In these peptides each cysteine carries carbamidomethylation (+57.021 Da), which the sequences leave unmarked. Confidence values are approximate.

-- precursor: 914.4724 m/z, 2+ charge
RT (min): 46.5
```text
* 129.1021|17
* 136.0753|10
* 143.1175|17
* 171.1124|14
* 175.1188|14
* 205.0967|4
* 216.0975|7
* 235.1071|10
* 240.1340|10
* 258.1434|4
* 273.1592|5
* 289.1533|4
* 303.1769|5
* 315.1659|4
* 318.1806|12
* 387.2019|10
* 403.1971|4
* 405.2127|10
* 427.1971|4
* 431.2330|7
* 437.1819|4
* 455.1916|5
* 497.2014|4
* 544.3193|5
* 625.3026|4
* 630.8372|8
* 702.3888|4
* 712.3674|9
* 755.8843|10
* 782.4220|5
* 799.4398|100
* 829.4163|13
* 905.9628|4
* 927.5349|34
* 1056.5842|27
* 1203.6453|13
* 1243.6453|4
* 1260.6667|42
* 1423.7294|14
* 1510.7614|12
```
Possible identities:
- GIFSYGFEKPSAIQQR (0.99)
Calculated monoisotopic mass: 1826.9315 Da
Mass error: -0.7 ppm
Share of listed intensity explained: 89%
Bonds covered: 13 of 15
Source protein: RNA helicase (PHATR_25743, B5Y531)
Protein's organism: Phaeodactylum tricornutum
Precursor neutral mass: 1826.930 Da
Labelled peaks:
immonium Y	136.08
a2	143.12
b2	171.11
y1	175.12
int GF	205.10
int FS	235.11
int EK-18	240.13
int EK	258.14
y2	303.18
b3	318.18
b4-18	387.20
b4	405.21
y3	431.23
int FSYG	455.19
int YGFE	497.20
y4	544.32
b6	625.30
y11^2	630.84
y6	702.39
y12^2	712.37
y13^2	755.88
y7	799.44
y14^2	829.42
prec-17^2	905.96
y8	927.53
y9	1056.58
y10	1203.65
y11-17	1243.65
y11	1260.67
y12	1423.73
y13	1510.76

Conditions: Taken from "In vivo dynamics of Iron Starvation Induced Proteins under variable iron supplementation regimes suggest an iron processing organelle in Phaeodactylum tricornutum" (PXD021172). Species: Phaeodactylum tricornutum. Conditions of this sample: material: cells. Digest: trypsin. For these measurements the instrument was Q Exactive Plus.